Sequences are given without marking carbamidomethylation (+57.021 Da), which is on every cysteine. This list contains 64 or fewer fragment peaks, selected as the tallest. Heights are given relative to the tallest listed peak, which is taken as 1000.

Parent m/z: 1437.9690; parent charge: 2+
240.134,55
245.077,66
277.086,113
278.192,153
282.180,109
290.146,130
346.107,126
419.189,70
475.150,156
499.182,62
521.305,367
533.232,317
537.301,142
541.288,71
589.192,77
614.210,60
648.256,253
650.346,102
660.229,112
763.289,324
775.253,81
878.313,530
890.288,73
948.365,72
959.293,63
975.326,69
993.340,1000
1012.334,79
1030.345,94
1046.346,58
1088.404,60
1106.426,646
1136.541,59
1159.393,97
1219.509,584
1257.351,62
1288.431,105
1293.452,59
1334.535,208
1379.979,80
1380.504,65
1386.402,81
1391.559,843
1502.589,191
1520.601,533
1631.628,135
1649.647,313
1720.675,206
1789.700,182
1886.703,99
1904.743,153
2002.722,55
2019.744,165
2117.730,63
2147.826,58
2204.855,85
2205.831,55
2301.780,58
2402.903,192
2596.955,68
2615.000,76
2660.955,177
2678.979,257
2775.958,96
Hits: {"M[+15.9949]ES[+79.9663]EGGADDS[+79.9663]AEEGDLLDDDDNEDR": "99%"}
PTMs: oxidation on M1, phosphorylation on S3 and phosphorylation on S10
Molecular formula: C102H157N29O62P2S
Bonds covered: 17 of 24
Protein's organism: Homo sapiens
Measured neutral mass: 2873.923 Da
Order not fixed by the main ion series: M1-E2, S3-A7, D9-S10, D24-R25
Ion assignments: 993.340 [y8] | 1391.559 [y12] | 1106.426 [y9] | 1219.509 [y10] | 1520.601 [y13] | 878.313 [y7] | 763.289 [y6] | 533.232 [y4] | 1649.647 [y14] | 648.256 [y5] | 1334.535 [y11] | 1720.675 [y15] | 1502.589 [y13-H2O] | 1789.700 [y16-H3PO4] | 2019.744 [y18-H3PO4] | 475.150 [b4-H3PO4] | 1904.743 [y17-H3PO4] | 1631.628 [y14-H2O] | 290.146 [y2] | 346.107 [b3-H3PO4] | 277.086 [b2] | 660.229 [b7-H3PO4] | 2204.855 [y21-H3PO4] | 1386.402 [b13-H3PO4] | 775.253 [b8-H3PO4] | 589.192 [b6-H3PO4] | 890.288 [b9-H3PO4] | 419.189 [y3] | 975.326 [y8-H2O] | 245.077 [internal-ED] | 2117.730 [y18] | 2147.826 [y20-H3PO4] | 2002.722 [y17]

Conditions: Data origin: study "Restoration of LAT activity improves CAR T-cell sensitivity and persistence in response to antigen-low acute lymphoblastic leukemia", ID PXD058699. Source species: Homo sapiens. Protein digestion was performed with trypsin. Acquisition was done on Q Exactive HF-X. Where isotope peaks gave a fragment's charge, it was converted to its singly charged m/z.